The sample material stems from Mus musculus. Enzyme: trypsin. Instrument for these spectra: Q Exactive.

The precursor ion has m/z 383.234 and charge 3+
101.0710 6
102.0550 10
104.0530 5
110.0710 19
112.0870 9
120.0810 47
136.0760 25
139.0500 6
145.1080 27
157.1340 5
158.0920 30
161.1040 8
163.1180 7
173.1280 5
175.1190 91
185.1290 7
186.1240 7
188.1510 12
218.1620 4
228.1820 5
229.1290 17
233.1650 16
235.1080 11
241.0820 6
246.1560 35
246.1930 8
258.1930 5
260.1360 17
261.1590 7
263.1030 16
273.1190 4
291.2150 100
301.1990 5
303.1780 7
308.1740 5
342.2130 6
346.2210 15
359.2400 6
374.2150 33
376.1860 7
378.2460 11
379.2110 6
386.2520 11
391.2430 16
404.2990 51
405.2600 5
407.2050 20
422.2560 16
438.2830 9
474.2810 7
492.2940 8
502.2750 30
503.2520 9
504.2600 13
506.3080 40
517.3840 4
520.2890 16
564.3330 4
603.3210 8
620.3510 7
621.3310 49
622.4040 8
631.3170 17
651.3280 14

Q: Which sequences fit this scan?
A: [iTRAQ4plex]-TGAQELLK[iTRAQ4plex]
Match confidence: firm

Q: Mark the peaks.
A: 291.2150 is y_1; 404.2990 is y_2; 517.3840 is y_3; 246.1560 is b_1; 303.1780 is b_2; 374.2150 is b_3; 502.2750 is b_4; 631.3170 is b_5; 218.1620 is a_1; 346.2210 is a_3; 474.2810 is a_4; 603.3210 is a_5; 101.0710 is immonium Q; 102.0550 is immonium E; 145.1080 is tag ion

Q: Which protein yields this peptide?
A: Gelsolin (Gsn, P13020), residues 614 to 621.

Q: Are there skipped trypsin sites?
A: It has none.

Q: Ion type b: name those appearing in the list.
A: b1, b2, b3, b4 and b5.

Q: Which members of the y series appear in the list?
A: y1, y2 and y3.